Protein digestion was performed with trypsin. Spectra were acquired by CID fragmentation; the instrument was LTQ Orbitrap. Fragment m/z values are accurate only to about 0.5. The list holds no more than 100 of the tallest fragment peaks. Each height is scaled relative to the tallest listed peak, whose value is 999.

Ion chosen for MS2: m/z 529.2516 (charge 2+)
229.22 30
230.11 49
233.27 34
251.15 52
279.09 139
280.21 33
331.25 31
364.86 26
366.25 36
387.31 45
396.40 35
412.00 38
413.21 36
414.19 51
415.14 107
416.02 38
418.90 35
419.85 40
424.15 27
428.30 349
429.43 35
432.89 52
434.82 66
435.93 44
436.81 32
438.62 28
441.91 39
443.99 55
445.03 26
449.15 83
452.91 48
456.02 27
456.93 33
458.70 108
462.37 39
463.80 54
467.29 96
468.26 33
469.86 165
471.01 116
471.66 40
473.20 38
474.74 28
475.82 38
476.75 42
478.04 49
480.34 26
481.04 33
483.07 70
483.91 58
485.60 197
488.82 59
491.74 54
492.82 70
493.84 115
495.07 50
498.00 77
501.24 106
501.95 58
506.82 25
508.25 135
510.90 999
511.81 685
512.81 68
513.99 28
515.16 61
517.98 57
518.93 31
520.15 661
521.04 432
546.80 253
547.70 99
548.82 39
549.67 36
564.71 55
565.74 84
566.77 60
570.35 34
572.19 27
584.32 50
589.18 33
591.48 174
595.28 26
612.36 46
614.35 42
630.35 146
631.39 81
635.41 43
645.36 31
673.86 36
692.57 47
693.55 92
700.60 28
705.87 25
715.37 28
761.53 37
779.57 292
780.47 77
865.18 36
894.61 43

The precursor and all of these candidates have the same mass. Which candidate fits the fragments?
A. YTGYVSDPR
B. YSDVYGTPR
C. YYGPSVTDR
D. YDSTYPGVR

Result: D, YDSTYPGVR. Ion types: b and y; matched: 4 for A, 4 for B, 4 for C and 10 for D.

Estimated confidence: 99%
Peak labels:
* 331.25 = y3
* 428.30 = y4
* 591.48 = y5
* 779.57 = y7
* 894.61 = y8
* 279.09 = b2
* 366.25 = b3
* 467.29 = b4
* 630.35 = b5
* 761.53 = y7-H2O
* 449.15 = b4-H2O
* 612.36 = b5-H2O
* 251.15 = a2
* 520.15 = precursor-H2O++
* 429.43 = y4 iso1
* 468.26 = b4 iso1
* 780.47 = y7 iso1